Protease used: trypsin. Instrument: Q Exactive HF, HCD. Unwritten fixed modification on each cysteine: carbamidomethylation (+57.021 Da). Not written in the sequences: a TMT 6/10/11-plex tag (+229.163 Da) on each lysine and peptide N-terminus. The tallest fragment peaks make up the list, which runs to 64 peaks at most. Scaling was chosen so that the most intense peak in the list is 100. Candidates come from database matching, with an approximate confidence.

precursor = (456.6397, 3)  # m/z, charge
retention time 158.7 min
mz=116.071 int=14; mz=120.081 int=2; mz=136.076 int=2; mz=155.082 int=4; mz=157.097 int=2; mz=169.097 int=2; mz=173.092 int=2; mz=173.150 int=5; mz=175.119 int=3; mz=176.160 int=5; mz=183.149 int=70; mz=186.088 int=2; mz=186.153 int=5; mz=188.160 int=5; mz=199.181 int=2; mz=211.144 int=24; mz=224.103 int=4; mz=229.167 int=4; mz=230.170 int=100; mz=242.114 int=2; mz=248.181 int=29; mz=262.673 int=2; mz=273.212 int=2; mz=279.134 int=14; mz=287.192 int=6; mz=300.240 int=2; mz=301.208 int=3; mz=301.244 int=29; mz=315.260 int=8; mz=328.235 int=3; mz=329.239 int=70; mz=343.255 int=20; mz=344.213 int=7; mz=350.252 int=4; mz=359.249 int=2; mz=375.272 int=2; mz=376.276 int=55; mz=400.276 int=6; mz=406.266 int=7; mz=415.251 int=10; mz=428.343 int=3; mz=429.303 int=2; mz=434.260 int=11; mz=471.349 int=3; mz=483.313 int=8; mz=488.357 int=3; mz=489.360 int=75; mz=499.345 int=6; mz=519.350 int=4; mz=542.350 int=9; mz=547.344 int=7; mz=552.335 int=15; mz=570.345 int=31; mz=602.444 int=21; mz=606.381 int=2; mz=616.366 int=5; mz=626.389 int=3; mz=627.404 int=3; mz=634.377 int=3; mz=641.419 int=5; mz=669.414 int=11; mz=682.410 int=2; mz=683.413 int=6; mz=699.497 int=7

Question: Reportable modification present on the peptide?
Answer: The answer is no.

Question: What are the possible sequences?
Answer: VPGSVPLLK
P(correct): 99%
Runners-up: none found

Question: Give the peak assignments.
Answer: 230.170 (whole tag) | 489.360 (y2) | 329.239 (b1) | 183.149 (internal PL-CO) | 376.276 (y1) | 570.345 (b4) | 301.244 (a1) | 211.144 (internal PL) | 602.444 (y3) | 552.335 (b4-H2O) | 669.414 (b5) | 542.350 (a4) | 483.313 (b3) | 699.497 (y4) | 641.419 (a5) | 350.252 (y4 2+) | 224.103 (internal PGS-H2O) | 155.082 (internal PG) | 471.349 (y2-H2O) | 242.114 (internal PGS) | 359.249 (y1-NH3)

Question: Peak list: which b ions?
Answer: b1, b3, b4 and b5.

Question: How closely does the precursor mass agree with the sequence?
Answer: Taking 456.6391 as the calculated m/z, the error equals +1.4 ppm.

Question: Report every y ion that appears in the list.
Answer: y1, y2, y3 and y4.